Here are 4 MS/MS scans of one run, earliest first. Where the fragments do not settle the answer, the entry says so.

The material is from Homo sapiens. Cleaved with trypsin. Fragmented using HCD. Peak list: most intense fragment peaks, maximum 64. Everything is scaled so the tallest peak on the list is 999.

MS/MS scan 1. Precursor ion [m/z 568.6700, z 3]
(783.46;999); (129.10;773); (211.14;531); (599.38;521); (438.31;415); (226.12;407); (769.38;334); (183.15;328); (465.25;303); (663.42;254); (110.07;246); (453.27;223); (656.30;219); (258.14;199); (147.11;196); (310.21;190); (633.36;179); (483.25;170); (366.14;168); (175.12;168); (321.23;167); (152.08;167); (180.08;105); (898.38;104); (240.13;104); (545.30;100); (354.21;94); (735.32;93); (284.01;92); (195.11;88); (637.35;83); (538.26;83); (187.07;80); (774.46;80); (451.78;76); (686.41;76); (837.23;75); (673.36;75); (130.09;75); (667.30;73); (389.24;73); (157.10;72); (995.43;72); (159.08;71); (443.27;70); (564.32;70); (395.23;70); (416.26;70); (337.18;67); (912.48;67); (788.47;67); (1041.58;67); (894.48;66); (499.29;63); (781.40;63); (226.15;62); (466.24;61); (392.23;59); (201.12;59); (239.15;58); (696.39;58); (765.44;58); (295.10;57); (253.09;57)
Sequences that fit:
1. KPIVPQKEPSPLLEK isolated at M+1	90%
Modified residues: none
Cleavages seen: 8 of 14
Measured neutral mass: 1702.988 Da (M+1 peak)
Fragment assignments: y(1)-H2O 129.10; y(1)-NH3 130.09; y(1) 147.11; b(4)-NH3++ 211.14; b(2) 226.15; y(2)-H2O 258.14; internal-PIV 310.21; b(3)-H2O 321.23; internal-PQK 354.21; y(3) 389.24; y(7)++ 392.23; internal-PSPL 395.23; b(4) 438.31; b(8)-H2O++ 451.78; internal-PLLE 453.27; internal-PQKE 483.25; y(5) 599.38; y(11)++ 633.36; internal-PSPLLE 637.35; b(6) 663.42; y(6) 686.41; y(7)-H2O 765.44; y(7) 783.46; y(8)-H2O 894.48

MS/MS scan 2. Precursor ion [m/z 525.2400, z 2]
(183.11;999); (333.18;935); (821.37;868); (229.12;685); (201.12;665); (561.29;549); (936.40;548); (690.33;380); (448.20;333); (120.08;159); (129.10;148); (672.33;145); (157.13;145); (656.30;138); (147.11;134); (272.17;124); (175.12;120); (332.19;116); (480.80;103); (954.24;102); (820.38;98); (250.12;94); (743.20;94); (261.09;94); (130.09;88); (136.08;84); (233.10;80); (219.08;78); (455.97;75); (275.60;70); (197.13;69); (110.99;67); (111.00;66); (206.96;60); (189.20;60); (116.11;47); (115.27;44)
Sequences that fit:
1. LDMEIDGQ(+0.98)K	90%
Modified residues: deamidation on Q8
Mass error: -8.8 ppm
Cleavages seen: 7 of 8
Measured neutral mass: 1048.465 Da
Fragment assignments: y(1)-H2O 129.10; y(1)-NH3 130.09; y(1) 147.11; a(2) 201.12; b(2) 229.12; internal-ME-CO 233.10; internal-ME 261.09; y(3) 333.18; y(4) 448.20; y(5) 561.29; y(6) 690.33; y(7) 821.37; y(8) 936.40

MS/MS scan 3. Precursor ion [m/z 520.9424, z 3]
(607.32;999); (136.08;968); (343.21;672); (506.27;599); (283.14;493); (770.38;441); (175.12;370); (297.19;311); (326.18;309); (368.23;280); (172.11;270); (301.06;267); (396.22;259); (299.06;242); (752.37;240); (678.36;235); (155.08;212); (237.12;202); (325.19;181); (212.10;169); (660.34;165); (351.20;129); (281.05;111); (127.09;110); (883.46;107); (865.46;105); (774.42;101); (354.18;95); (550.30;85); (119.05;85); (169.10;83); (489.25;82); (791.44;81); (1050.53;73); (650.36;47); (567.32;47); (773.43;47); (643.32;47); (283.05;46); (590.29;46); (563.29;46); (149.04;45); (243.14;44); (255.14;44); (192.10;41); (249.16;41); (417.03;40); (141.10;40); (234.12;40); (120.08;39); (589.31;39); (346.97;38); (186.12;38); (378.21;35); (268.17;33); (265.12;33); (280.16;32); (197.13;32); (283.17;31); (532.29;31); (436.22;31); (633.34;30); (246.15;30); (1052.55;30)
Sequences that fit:
1. GPGLAPGQLYTYPAR	65%
2. GPGLAPGQIYTYPAR	30%
Measured neutral mass: 1559.805 Da
Fragment assignments for the leading candidate: a(2) 127.09; imm. Y 136.08; internal-AP-CO 141.10; b(2) 155.08; internal-AP 169.10; y(3)++ 172.11; y(1) 175.12; b(3) 212.10; internal-YT-CO 237.12; y(2) 246.15; internal-YT 265.12; internal-PGL 268.17; internal-PGQ 283.14; a(4) 297.19; b(4) 325.19; y(3)-NH3 326.18; y(3) 343.21; internal-APGQ 354.18; a(5) 368.23; b(5)-H2O 378.21; b(5) 396.22; y(4)-NH3 489.25; y(4) 506.27; b(7)-H2O 532.29; b(7) 550.30; y(5)-H2O 589.31; y(5)-NH3 590.29; y(5) 607.32; a(8) 650.36; b(8)-H2O 660.34; b(8) 678.36; y(6)-H2O 752.37; y(6) 770.38; b(9)-H2O 773.43; b(9)-NH3 774.42; b(9) 791.44; y(7)-H2O 865.46; y(7) 883.46; y(9)-H2O 1050.53

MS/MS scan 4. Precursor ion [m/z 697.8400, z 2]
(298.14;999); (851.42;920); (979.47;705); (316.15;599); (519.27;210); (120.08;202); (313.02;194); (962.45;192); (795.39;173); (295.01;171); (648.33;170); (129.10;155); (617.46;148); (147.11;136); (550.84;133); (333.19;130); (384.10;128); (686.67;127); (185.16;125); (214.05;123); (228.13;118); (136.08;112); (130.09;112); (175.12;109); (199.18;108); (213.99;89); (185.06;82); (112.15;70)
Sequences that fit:
1. DSIVQGFQWGTR isolated at M+1	90%
Modified residues: none
Cleavages seen: 6 of 11
Measured neutral mass: 1393.665 Da (M+1 peak)
Fragment assignments: imm. F 120.08; y(1) 175.12; b(2)-H2O 185.06; internal-VQ 228.13; b(3)-H2O 298.14; b(3) 316.15; y(3) 333.19; y(4) 519.27; y(7) 851.42; y(8)-NH3 962.45; y(8) 979.47